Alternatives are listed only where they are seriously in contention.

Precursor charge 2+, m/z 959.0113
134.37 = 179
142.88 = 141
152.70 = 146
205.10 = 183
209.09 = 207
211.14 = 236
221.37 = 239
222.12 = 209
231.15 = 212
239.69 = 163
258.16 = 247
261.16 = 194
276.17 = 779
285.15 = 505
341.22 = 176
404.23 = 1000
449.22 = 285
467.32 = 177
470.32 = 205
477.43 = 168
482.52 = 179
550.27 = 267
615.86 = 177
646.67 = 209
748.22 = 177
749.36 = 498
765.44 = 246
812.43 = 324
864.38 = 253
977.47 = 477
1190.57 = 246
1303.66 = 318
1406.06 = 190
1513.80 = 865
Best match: FKQPILNVLDAQTGMNK
Chance of being right: 99%
Modified residues: none
Chemical formula: C85H141N23O25S
Precursor error: -5.7 ppm
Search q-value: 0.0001
Protein: Putative monohem cytochrome c (NITMOv2_3641, A0A0K2GGE8)
Position in protein: 123-139
Protein's organism: Nitrospira moscoviensis
Order not fixed by the main ion series: F1-K2, P4-I5, N7-V8, A11-Q12, G14-M15, N16-K17
Annotation:
| m/z | ion |
|---|---|
| 404.23 | b3 |
| 1513.80 | y14 |
| 276.17 | b2 |
| 749.36 | y7 |
| 977.47 | y9 |
| 812.43 | y15-H2O 2+ |
| 1303.66 | y12 |
| 449.22 | y4 |
| 550.27 | y5 |
| 864.38 | y8 |
| 258.16 | b2-H2O |
| 1190.57 | y11 |
| 211.14 | internal PI |
| 261.16 | y2 |
| 341.22 | internal ILN |

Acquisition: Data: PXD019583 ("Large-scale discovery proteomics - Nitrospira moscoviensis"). Organism: Nitrospira moscoviensis. The proteins had been digested by trypsin. Instrument of acquisition: Q Exactive.